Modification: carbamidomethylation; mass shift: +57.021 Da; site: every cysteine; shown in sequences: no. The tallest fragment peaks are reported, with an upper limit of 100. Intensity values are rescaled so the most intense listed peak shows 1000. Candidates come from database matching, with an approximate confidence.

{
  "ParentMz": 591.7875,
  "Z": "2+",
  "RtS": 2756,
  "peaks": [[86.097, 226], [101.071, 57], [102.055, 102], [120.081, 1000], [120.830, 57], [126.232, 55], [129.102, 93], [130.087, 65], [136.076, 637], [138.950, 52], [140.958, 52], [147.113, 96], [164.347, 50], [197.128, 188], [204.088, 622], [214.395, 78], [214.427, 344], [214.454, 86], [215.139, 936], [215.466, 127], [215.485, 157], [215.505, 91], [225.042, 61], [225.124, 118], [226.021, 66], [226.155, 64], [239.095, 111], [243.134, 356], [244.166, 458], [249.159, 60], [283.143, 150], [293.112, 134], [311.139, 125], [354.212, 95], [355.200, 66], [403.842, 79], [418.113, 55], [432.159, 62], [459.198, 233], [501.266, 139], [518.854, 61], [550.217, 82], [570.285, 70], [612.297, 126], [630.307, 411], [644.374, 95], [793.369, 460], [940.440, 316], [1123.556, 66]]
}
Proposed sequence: ELFYEEQPK
Confidence: high
Calculated mass: 1181.5605 Da
Species: Saccharomyces cerevisiae
Order not fixed by the main ion series: E1-L2, E6-Q7
Peak labels:
147.11	y1
244.17	y2
501.27	y4
630.31	y5
793.37	y6
940.44	y7
243.13	b2
129.10	y1-H2O
130.09	y1-NH3
226.16	y2-H2O
354.21	y3-H2O
355.20	y3-NH3
612.30	y5-H2O
225.12	b2-H2O
102.06	a1
215.14	a2
283.14	internal-FY-CO
293.11	internal-YE
311.14	internal-FY
550.22	internal-YEEQ
86.10	immonium L/I
101.07	immonium Q
120.08	immonium F
136.08	immonium Y

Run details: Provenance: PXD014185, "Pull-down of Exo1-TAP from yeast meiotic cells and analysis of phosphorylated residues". Organism of origin: Saccharomyces cerevisiae. Sample details: strain: VBD2070; material: meiotic cells; genotype: ndt80 deletion, Exo1-TAP, inducible CDC5; treatment: CDC5 induction; time: 8 h 15 min in meiosis (1 h 15 min after CDC5 induction); medium: sporulation medium; extract: Exo1-TAP pull-down, excised gel band. Proteolytic enzyme: trypsin. Data were collected with HCD fragmentation on Q Exactive HF-X.